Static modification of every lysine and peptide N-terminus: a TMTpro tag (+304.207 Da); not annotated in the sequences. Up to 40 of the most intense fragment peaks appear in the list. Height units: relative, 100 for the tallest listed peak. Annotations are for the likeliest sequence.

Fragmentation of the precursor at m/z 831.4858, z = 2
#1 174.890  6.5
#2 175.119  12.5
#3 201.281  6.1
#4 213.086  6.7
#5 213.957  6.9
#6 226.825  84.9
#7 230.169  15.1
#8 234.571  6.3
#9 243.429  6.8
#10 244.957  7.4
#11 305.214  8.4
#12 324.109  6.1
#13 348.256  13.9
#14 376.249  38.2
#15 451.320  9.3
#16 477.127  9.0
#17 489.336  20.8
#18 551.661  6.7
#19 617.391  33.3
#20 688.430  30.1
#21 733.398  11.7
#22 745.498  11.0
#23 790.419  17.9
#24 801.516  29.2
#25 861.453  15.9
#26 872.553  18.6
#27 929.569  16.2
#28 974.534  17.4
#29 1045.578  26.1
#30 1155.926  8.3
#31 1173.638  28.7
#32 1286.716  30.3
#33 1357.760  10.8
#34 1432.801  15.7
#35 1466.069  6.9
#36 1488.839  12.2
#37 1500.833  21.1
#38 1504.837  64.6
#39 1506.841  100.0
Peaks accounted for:
y(1) 175.119
tag ion 305.214
a(1) 348.256
b(1) 376.249
b(2) 489.336
b(3) 617.391
b(4) 688.430
y(6) 733.398
y(7) 790.419
b(5) 801.516
y(8) 861.453
b(6) 872.553
b(7) 929.569
y(9) 974.534
y(10) 1045.578
y(11) 1173.638
y(12) 1286.716
Plausible peptides:
* ALQAIAGPFSQVR: 99%
Molecular formula: C69[13C]7H125N19[15N]2O20
Matched intensity: 46%
Backbone bonds with an ion: 8 of 12
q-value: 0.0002
Observed mass: 1660.957 Da

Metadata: The digesting enzyme was trypsin. MS used: Orbitrap Fusion Lumos.